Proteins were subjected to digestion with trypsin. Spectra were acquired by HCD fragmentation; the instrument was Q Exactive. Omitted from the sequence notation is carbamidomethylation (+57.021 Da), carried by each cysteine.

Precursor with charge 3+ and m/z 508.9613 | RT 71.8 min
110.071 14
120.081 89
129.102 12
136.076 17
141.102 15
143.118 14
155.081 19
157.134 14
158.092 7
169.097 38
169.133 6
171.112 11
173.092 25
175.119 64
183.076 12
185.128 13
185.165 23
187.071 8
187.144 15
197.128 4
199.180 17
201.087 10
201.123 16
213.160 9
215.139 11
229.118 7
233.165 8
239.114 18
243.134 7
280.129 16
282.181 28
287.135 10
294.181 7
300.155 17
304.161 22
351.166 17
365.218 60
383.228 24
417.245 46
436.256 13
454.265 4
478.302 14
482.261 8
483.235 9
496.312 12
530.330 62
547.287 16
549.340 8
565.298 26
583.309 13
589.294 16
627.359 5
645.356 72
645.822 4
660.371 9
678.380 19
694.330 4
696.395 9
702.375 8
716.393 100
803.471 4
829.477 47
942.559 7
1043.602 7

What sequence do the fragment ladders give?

The neutral mass of the precursor (m/z 508.9613, 3+) is 1523.862 Da.

y series | from C-terminus | start H2O + H+ (19.018):
y1 175.119: +156.101 = R
y2 304.161: +129.042 = E
y3 417.245: +113.084 = L/I
y4 530.330: +113.085 = L/I
y5 645.356: +115.026 = D
y6 716.393: +71.037 = A
y7 829.477: +113.084 = L/I
y8 942.559: +113.082 = L/I
y9 1043.602: +101.043 = T
From the last y ion up to MH+: 481.27 = an unread stretch

b-ion ladder, read starting at the N-terminus, from a single proton (1.007):
b2 201.087: +200.080 = a gap that fits A + E (order open)
b? 482.261: +281.174 = an unread stretch
b? 583.309: +101.048 = T
b? 696.395: +113.086 = L/I

Result: <200.080><281.174>TLLADLLER, incomplete where a mass is shown. Each L may be isoleucine.

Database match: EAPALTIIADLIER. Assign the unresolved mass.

EA weighs 200.080, for the gap of 200.080.
PAL weighs 281.174, for the gap of 281.174.
Calculated mass 1523.856 Da; observed 1523.862 Da.

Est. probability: 0.99
Matched peaks: y6 at 716.393 | y5 at 645.356 | y1 at 175.119 | y4 at 530.330 | y7 at 829.477 | y3 at 417.245 | int(AP) at 169.097 | int(PAL) at 282.181 | b6-H2O at 565.298 | a2 at 173.092 | int(PALT) at 383.228 | y2 at 304.161 | b7-H2O at 678.380 | b4-H2O at 351.166 | int(IAD) at 300.155 | b3-H2O at 280.129 | int(DL-CO) at 201.123 | int(AP-CO) at 141.102 | int(LT-CO) at 187.144 | int(AL-CO) at 157.134 | int(AL) at 185.128 | b6 at 583.309 | int(PALTI) at 496.312 | b2-H2O at 183.076 | int(LT) at 215.139 | y2-NH3 at 287.135 | b2 at 201.087 | b7 at 696.395 | int(AD) at 187.071 | b5 at 482.261 | int(IE) at 243.134 | y9 at 1043.602 | y1-NH3 at 158.092 | int(DL) at 229.118 | y8 at 942.559 | int(LT-H2O) at 197.128 | a5 at 454.265